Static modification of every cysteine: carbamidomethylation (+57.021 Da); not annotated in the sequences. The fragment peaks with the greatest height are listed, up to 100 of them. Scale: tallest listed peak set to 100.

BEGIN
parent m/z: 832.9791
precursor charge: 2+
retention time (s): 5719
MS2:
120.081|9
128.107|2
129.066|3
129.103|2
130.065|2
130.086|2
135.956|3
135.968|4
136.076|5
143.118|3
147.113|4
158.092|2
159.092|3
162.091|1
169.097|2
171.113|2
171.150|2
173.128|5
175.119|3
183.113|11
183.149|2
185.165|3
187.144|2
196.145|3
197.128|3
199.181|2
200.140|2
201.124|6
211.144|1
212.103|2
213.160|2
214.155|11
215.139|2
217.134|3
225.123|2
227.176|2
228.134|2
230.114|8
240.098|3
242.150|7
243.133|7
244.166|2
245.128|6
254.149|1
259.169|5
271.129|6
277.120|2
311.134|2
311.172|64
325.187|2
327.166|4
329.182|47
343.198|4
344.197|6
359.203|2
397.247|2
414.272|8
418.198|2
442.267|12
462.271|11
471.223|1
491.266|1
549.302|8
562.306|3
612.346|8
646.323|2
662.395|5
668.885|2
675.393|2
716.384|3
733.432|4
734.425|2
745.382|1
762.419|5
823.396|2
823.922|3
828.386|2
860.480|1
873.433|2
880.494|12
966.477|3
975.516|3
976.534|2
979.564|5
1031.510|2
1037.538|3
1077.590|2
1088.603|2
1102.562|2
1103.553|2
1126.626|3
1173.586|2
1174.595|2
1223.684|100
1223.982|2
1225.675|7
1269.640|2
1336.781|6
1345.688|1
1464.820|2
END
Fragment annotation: 147.113 (y1 +K); 462.271 (y4 +PFA); 549.302 (y5 +S); 662.395 (y6 +L); 733.432 (y7 +A); 880.494 (y8 +F); 979.564 (y9 +V); 1126.626 (y10 +F); 1223.684 (y11 +P); 612.346 (y11++); 1336.781 (y12 +I); 668.885 (y12++); 1464.820 (y13 +Q); 201.124 (b2 +VT); 329.182 (b3 +Q); 442.267 (b4 +I); 129.103 (y1-H2O); 130.086 (y1-NH3); 200.140 (y2-H2O); 183.113 (b2-H2O); 311.172 (b3-H2O); 173.128 (a2); 414.272 (a4); 183.149 (IP-CO internal); 211.144 (IP internal); 212.103 (TQ-H2O internal); 214.155 (QI-CO internal); 217.134 (PF-CO internal); 230.114 (TQ internal); 242.150 (QI internal); 245.128 (PF internal); 325.187 (TQI-H2O internal); 343.198 (TQI internal); 344.197 (PFV internal); 491.266 (PFVF internal); 562.306 (PFVFA internal); 120.081 (F immonium)
Possible sequences:
1. VTQIPFVFALSPFAK [0.99]
Elemental formula: C83H125N17O19
Mass error: +5.9 ppm
Matched intensity: 72%
Backbone bonds with an ion: 11 of 14
Source protein: Sec-24.1 (WBGene00103135, A0A2A6BEM5)
Position in protein: 415-429
Taxon: Pristionchus pacificus
Neutral mass: 1663.944 Da
Residues whose order the peaks leave open: V1-T2, P12-A14

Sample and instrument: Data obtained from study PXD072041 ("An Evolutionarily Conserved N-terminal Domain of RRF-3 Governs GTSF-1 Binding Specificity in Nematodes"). The study covers Caenorhabditis briggsae and Pristionchus pacificus. The sample: material: whole animals (gravid adults); genotype: wild type; treatment: IgG control (rabbit IgG); time: adult; extract: immunoprecipitation. Cleaved with trypsin. Peptides were fragmented with HCD and the spectra were recorded on Q Exactive Plus.